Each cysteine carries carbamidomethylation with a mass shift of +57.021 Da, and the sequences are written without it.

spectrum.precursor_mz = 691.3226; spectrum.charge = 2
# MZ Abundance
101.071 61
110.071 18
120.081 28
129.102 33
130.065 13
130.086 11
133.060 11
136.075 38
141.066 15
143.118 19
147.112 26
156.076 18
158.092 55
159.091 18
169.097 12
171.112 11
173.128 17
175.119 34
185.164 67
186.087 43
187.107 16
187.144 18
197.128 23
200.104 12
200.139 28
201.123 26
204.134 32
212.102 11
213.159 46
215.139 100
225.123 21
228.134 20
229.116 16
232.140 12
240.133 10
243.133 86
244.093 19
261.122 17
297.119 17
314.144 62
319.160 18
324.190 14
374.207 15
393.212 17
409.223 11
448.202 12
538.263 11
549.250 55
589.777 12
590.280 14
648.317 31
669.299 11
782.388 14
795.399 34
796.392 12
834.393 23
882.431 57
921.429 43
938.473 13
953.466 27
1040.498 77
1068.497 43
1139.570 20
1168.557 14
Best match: NAQFSWVTEDGK (confidence 99%)
PTMs: none; Monoisotopic mass: 1380.6310 Da; Precursor error: -0.3 ppm; Explained intensity: 38%; Bonds covered: 10 of 11; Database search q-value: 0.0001; Order taken from the database: N1-A2
What each peak is: Imm-Q at 101.071; Imm-F at 120.081; y1-H2O at 129.102; y1-NH3 at 130.086; y1 at 147.112; a2 at 158.092; Imm-W at 159.091; b2 at 186.087; y2-NH3 at 187.107; y2 at 204.134; b3-NH3 at 297.119; b3 at 314.144; y3 at 319.160; y4 at 448.202; y5 at 549.250; y10-H2O(2+) at 589.777; y10-H2O(2+) 13C at 590.280; y6 at 648.317; y7 at 834.393; y8 at 921.429; y9 at 1068.497
Probably mixed in: ELVSASGSIESFR (2+, m/z 691.35): y1 at 175.119; b2 at 243.133; y4 at 538.263; y7 at 795.399; y8 at 882.431; y9 at 953.466; y10 at 1040.498; y11 at 1139.570

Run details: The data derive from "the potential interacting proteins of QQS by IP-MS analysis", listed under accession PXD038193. The sample was taken from Arabidopsis thaliana. Digestion enzyme: trypsin. The instrument in this experiment was LTQ; ions were fragmented by HCD.